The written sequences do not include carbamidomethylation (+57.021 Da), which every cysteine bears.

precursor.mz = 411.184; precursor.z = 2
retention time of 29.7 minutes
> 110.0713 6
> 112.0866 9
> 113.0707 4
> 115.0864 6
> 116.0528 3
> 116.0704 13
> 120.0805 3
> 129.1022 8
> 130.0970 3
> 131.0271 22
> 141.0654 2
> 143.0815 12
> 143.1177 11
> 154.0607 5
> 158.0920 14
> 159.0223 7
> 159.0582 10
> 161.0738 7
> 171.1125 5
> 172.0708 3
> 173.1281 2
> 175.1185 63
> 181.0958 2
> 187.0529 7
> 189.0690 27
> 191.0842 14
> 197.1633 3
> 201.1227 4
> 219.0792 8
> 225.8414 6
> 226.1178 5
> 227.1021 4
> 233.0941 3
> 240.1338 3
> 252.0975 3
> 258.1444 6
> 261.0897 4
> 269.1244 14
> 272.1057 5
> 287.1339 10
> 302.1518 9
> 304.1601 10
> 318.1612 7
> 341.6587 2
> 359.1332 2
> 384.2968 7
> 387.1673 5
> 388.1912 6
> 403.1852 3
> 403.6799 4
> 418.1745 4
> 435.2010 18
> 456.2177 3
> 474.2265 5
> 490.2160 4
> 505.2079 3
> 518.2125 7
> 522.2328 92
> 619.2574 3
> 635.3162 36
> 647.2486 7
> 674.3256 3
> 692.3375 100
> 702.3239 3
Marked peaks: no ion series assigned
Call: unassigned

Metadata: Sample organism: Homo sapiens. PBAF (expressed in Expi293F cells) mixed 1:1 with acetylated nucleosome plus ADP-BeF3, cross-linked with DSS, acetone precipitated, reduced, alkylated, trypsin digested, C18 desalted; EASY-nLC, Q Exactive DDA, pLink2 analysis. Enzyme: trypsin. Fragmentation: HCD; instrument: Q Exactive.